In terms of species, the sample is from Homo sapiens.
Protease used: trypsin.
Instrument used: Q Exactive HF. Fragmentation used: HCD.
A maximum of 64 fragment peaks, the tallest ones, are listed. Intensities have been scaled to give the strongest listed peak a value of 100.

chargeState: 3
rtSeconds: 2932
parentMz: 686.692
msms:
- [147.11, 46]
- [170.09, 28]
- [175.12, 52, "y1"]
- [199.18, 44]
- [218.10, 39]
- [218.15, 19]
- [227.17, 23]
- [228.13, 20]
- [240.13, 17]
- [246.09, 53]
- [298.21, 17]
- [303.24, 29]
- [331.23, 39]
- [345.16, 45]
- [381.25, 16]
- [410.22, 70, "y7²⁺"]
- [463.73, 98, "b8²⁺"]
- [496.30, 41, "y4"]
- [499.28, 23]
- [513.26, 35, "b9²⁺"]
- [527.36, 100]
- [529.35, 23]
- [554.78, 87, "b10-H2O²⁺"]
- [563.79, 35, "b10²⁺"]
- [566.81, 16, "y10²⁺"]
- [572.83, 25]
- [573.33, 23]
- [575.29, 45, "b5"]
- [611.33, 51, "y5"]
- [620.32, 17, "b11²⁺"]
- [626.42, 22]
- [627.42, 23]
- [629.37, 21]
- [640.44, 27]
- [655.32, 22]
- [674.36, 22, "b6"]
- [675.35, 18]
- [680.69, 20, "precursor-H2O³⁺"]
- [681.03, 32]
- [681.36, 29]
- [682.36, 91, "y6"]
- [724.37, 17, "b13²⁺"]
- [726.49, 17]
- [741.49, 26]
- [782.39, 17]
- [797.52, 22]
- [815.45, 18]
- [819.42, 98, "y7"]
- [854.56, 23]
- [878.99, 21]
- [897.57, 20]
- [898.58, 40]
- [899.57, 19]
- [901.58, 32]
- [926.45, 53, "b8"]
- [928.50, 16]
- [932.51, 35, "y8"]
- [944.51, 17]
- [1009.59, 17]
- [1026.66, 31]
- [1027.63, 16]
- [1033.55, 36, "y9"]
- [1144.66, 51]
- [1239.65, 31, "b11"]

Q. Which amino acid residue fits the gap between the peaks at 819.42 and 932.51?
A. They sit 113.09 apart, and that matches leucine or isoleucine (L/I) (residue mass 113.08).

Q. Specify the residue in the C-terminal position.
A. Arginine (R).

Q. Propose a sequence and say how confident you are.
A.
* GVRFDVHDVTLHADAIHR (99%)

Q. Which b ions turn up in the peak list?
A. b5, b6, b8, b9, b10, b11 and b13.

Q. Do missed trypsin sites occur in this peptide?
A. Cleavage did not occur after R3; the total is 1.

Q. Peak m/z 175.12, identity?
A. m/z 175.12 is assigned as y1, that is, the last residue (R), charge 1+.